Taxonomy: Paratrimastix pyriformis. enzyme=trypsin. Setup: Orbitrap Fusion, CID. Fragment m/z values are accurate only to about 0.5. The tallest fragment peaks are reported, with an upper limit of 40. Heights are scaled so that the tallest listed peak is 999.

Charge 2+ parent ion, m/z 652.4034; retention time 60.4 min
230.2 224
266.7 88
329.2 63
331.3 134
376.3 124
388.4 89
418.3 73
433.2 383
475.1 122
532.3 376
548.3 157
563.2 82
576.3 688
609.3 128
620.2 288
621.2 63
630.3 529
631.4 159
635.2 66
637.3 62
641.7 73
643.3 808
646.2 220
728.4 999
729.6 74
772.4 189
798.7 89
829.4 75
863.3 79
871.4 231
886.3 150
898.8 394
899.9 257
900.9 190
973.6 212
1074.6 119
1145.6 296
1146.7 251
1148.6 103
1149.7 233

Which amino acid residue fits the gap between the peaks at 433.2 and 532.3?
The residue matching the gap of 99.1 is valine (V), residue mass 99.1.

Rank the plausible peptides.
{"[TMT6plex]-TSGTPVVGK[TMT6plex]": "very high, 99%"}

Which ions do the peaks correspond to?
331.3 is b1, 376.3 is y1, 418.3 is b2, 433.2 is y2, 475.1 is b3, 532.3 is y3, 548.3 is a4, 576.3 is b4, 643.3 is p-H2O++, 728.4 is y5, 772.4 is b6, 829.4 is y6, 871.4 is b7, 973.6 is y8

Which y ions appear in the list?
y1, y2, y3, y5, y6 and y8.

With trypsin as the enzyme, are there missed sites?
No, none.